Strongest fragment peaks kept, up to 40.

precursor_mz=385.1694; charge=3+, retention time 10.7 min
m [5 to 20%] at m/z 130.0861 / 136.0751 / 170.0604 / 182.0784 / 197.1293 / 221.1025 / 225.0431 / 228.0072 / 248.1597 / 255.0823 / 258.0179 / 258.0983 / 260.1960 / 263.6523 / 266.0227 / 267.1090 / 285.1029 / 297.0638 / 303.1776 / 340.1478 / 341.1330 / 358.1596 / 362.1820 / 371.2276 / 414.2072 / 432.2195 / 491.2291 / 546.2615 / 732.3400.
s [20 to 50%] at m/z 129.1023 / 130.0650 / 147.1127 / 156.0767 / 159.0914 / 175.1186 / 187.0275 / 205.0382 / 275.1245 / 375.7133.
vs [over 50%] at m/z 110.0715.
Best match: M[Oxidation]HHWNEQR
Assignment confidence: 99%
Also possible: none
Modified residues: oxidation on M1; Calculated mass: 1152.4883 Da; Error: -1.7 ppm; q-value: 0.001; Precursor neutral mass: 1152.486 Da; Order not fixed by the main ion series: M1-H2
Peak annotations:
110.0715  immonium H
159.0914  immonium W
175.1186  y1
221.1025  b2-CH4SO
285.1029  b2
303.1776  y2
358.1596  y5-NH3 2+
414.2072  y3-H2O
432.2195  y3
546.2615  y4
732.3400  y5

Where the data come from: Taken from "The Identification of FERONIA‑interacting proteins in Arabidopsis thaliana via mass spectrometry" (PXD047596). Sample species: Arabidopsis thaliana. The proteins underwent trypsin digestion. Fragmentation: HCD; instrument: Q Exactive HF-X.